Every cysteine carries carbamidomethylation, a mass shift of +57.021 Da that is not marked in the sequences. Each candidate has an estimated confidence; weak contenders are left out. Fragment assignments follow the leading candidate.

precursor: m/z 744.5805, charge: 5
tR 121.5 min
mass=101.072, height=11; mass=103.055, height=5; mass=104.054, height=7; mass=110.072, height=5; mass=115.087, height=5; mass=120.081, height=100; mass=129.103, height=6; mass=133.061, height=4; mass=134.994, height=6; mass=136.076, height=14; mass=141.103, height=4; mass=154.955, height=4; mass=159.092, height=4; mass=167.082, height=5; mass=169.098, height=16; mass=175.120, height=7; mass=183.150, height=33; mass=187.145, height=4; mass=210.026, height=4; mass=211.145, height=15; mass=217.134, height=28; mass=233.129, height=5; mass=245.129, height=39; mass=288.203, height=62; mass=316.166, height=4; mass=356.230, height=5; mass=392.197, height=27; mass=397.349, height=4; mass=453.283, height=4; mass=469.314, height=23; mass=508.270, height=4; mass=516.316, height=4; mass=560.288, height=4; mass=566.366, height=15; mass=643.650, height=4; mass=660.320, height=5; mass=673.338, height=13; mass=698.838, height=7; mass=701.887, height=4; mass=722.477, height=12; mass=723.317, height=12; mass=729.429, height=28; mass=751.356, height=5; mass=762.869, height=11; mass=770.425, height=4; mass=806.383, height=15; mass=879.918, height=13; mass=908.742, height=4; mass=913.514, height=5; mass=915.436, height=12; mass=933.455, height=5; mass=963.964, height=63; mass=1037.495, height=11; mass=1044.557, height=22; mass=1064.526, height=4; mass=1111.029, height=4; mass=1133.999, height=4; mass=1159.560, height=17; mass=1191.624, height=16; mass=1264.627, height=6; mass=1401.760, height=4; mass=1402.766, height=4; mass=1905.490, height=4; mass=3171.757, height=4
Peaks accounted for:
- y1, 175.120
- y2, 288.203
- y8^2, 508.270
- y11^2, 698.838
- y12^2, 762.869
- y13^2, 806.383
- y14^2, 879.918
- y15^2, 915.436
- y16^2, 963.964
- y17^2, 1037.495
- y18^2, 1111.029
- y19^2, 1159.560
- y21^2, 1264.627
- b4, 356.230
- b5, 469.314
- b6, 566.366
- b7, 729.429
- b9, 913.514
- b10, 1044.557
- b11, 1191.624
- b13, 1401.760
- b2-NH3, 211.145
- PA-CO internal, 141.103
- PA internal, 169.098
- FP-CO internal, 217.134
- FP internal, 245.129
- FPA internal, 316.166
- PFF internal, 392.197
- PFFPA internal, 560.288
- PSMFPL internal, 673.338
- PYPSMF internal, 723.317
- imm. Q, 101.072
- imm. M, 104.054
- imm. F, 120.081
- imm. Y, 136.076
- b13+i, 1402.766
Possible identities:
* KVGALPYPSMFPLPFFPAFSQSMYPFPDRDLR - near certain
Chemical formula: C179H256N40O43S2 | Calculated mass: 3717.8516 Da | Intensity explained: 80% | Source protein: Histone-lysine N-methyltransferase MECOM (MECOM, Q03112) | Residues: 685-716 | Organism: Homo sapiens | Order not fixed by the main ion series: K1-A4, P8-S9, P12-L13, S22-Y24, P25-D30

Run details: The sample under study is from Homo sapiens. Recorded for this sample: strain: U2OS; material: cells; method: Q Exactive HF. Protein digestion was performed with trypsin. These are HCD spectra.